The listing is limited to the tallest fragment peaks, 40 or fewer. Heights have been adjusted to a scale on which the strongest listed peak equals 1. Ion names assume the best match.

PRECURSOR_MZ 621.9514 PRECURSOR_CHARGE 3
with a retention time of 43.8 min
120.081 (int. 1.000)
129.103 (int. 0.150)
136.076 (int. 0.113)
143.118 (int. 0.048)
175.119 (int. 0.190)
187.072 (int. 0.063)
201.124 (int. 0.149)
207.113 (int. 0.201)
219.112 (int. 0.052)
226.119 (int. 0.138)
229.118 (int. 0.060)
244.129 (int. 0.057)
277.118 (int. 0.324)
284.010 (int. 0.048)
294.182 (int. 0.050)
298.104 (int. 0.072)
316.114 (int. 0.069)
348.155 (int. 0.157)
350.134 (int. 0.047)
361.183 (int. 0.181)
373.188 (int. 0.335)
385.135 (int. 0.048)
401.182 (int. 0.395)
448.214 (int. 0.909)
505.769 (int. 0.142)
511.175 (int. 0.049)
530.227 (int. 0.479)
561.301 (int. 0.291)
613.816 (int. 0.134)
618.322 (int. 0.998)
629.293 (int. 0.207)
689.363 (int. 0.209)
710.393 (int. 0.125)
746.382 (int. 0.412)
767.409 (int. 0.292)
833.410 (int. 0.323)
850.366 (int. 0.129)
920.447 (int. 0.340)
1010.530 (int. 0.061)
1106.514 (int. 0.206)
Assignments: 175.119 -> y1 +R; 361.183 -> y3 +AD; 448.214 -> y4 +S; 561.301 -> y5 +L; 618.322 -> y6 +G; 689.363 -> y7 +A; 746.382 -> y8 +G; 833.410 -> y9 +S; 920.447 -> y10 +S; 1106.514 -> y12 +GE; 401.182 -> b4; 530.227 -> b5 +E; 629.293 -> b6 +V; 226.119 -> a3; 373.188 -> a4; 187.072 -> int EG; 201.124 -> int LS; 219.112 -> int AF; 229.118 -> int EV; 277.118 -> int FE; 298.104 -> int EGE-H2O; 316.114 -> int EGE; 348.155 -> int AFE; 120.081 -> F immonium
Proposed peptide: (pyro)-QAAFEVEGESSGAGLSADR (prob. 0.99)
Modifications: cyclisation to pyroglutamate on the N-terminus
Chemical formula: C77H118N22O32
Error: +2.2 ppm
Measured neutral mass: 1862.832 Da
Residues whose order the peaks leave open: Q1-F4, G8-E9, A17-D18

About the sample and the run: Biological source: Homo sapiens. Peptides were generated by digestion with trypsin. Precursors were fragmented using HCD.